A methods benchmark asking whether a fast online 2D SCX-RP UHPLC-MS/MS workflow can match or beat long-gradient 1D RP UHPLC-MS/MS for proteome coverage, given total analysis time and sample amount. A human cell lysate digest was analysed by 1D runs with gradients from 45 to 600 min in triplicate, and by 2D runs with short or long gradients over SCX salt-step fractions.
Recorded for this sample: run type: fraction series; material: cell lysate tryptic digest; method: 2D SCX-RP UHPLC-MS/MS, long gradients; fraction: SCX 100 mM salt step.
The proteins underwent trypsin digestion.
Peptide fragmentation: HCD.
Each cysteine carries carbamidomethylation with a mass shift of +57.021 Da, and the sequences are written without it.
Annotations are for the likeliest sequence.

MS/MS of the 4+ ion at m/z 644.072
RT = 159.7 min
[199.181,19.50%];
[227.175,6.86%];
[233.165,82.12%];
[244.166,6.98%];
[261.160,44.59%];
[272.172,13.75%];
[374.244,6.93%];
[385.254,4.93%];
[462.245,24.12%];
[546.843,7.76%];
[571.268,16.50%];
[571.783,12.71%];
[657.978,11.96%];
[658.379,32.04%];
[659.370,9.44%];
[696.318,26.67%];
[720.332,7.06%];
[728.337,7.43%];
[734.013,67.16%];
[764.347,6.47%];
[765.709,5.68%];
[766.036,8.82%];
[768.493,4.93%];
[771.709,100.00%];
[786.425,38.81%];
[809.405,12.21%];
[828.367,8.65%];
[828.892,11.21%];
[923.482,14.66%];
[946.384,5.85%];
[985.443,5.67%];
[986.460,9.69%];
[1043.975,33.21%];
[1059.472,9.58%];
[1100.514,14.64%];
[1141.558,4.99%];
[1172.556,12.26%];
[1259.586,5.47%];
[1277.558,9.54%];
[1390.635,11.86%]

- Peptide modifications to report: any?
  No reportable modification.

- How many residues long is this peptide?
  The peptide has 21 residues.

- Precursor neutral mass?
  In daltons, 2572.259, from (m/z − 1.00728) × 4.

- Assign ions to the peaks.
  y2 (272.17), y3 (385.25), y6 (786.43), y7 (923.48), y7²⁺ (462.25), y9 (1141.56), y16²⁺ (986.46), y16³⁺ (657.98), y17²⁺ (1043.98), y17³⁺ (696.32), y18²⁺ (1100.51), y18³⁺ (734.01), y19³⁺ (771.71), y20³⁺ (809.41), b2 (261.16), b3 (374.24), a2 (233.17), internal LI-CO (199.18), internal LI (227.18)

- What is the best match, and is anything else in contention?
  {"FLIIDEADRMIDSMHQSWLPR": "firm, 99%"}

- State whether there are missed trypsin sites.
  1 (after R9).

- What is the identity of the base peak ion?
  Assignment for m/z 771.709: y19³⁺, i.e. the last 19 residues (IIDEADRMIDSMHQSWLPR), charge 3+.

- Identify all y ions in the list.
  y2, y3, y6, y7, y9, y16, y17, y18, y19 and y20.